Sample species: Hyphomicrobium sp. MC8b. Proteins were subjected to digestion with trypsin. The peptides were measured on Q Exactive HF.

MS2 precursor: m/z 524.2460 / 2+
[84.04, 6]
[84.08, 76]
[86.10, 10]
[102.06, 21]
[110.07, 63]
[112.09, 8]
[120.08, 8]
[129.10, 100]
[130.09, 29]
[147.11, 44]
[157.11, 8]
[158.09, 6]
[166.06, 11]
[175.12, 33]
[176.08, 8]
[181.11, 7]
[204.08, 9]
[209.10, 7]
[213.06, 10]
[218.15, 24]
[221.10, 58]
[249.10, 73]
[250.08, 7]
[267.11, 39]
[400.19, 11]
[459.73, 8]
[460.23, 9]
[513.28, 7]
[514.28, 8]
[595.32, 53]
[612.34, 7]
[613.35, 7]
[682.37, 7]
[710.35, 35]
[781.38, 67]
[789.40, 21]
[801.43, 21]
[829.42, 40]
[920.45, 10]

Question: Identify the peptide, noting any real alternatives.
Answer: {"EHADTTAFR": "confident, 99%"}

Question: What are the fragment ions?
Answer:
| m/z | ion |
|---|---|
| 175.12 | y1 |
| 595.32 | y5 |
| 710.35 | y6 |
| 781.38 | y7 |
| 459.73 | y8(2+) |
| 267.11 | b2 |
| 157.11 | y1-H2O |
| 158.09 | y1-NH3 |
| 249.10 | b2-H2O |
| 102.06 | a1 |
| 181.11 | internal HA-CO |
| 209.10 | internal HA |
| 84.04 | Imm-E-H2O |
| 110.07 | Imm-H |
| 112.09 | Imm-R-NH3 |
| 120.08 | Imm-F |
| 460.23 | y8(2+)+i |

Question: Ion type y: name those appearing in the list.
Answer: y1, y5, y6, y7 and y8.

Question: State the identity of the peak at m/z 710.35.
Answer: The ion y6 accounts for m/z 710.35: the last 6 residues (DTTAFR), charge 1+.

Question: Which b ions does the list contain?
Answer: b2.